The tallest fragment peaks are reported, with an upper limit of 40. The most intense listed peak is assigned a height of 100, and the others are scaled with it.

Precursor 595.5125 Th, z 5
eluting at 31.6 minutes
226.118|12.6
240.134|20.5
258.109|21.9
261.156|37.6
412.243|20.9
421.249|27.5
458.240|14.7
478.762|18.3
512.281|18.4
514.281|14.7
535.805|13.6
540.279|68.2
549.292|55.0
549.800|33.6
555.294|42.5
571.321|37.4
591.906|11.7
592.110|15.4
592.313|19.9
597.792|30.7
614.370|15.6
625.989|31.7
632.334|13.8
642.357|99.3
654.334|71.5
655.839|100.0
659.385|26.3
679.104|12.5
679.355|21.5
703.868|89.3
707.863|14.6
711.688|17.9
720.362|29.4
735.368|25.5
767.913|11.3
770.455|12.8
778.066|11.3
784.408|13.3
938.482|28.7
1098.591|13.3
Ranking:
1. RDVSLAKADAAPDEKVLDSGFREIENK: 0.99
PTMs: none
Precursor error: +1.9 ppm
Intensity explained: 84%
Organism: Homo sapiens
Annotated peaks: 655.839 [b_13^2]; 642.357 [b_6]; 703.868 [y_12^2]; 654.334 [y_11^2]; 540.279 [y_9^2]; 555.294 [y_14^3]; 261.156 [y_2]; 571.321 [b_5]; 549.800 [b_11^2]; 625.989 [y_16^3]; 597.792 [y_10^2]; 720.362 [b_14^2]; 938.482 [y_16^2]; 421.249 [b_8^2]; 735.368 [y_20^3]; 258.109 [int ADA]; 412.243 [b_8-H2O^2]; 240.134 [int AAP]; 592.313 [prec-NH3^5 isotope]; 512.281 [y_13^3]; 478.762 [b_9^2]; 711.688 [y_19^3]; 592.110 [prec-NH3^5]; 458.240 [b_4]; 514.281 [b_10^2]; 784.408 [b_15^2]; 1098.591 [b_11]; 770.455 [b_7]; 591.906 [prec-H2O^5]; 767.913 [y_13^2]; 778.066 [y_21^3]

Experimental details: Sample: Homo sapiens. Sample conditions: material: breast milk. Fragmentation by HCD.